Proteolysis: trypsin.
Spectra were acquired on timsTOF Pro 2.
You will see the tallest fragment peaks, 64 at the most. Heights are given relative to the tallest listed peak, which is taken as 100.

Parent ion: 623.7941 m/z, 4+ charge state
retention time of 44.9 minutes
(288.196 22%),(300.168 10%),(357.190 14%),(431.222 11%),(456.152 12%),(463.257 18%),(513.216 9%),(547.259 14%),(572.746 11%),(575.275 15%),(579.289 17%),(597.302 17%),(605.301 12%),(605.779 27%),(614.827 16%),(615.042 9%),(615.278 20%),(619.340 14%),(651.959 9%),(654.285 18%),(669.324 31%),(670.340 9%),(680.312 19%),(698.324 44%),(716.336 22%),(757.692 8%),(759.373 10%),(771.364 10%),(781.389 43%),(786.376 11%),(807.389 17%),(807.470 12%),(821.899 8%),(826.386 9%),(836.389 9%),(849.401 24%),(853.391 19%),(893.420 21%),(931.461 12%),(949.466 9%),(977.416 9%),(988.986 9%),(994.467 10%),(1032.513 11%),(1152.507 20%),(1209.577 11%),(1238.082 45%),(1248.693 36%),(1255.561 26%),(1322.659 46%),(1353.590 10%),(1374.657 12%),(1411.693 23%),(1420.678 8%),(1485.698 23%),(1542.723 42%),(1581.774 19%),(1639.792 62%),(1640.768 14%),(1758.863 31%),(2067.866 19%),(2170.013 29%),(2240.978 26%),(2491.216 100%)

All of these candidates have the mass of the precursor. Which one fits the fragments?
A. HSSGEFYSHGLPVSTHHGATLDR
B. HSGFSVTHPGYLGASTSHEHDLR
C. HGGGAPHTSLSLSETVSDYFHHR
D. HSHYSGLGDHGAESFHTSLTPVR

Choice B, HSGFSVTHPGYLGASTSHEHDLR.

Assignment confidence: high
Assigned peaks:
1639.792	y15
1322.659	y12
698.324	b7-H2O
1542.723	y14
1758.863	y16-H2O
669.324	y5
1411.693	b14
1485.698	y13
716.336	b7
893.420	y7
1152.507	b11-H2O
615.278	b6
1581.774	b16-H2O
853.391	b8
547.259	y15 3+
1032.513	y19 2+
1209.577	y11
994.467	y8
988.986	y18 2+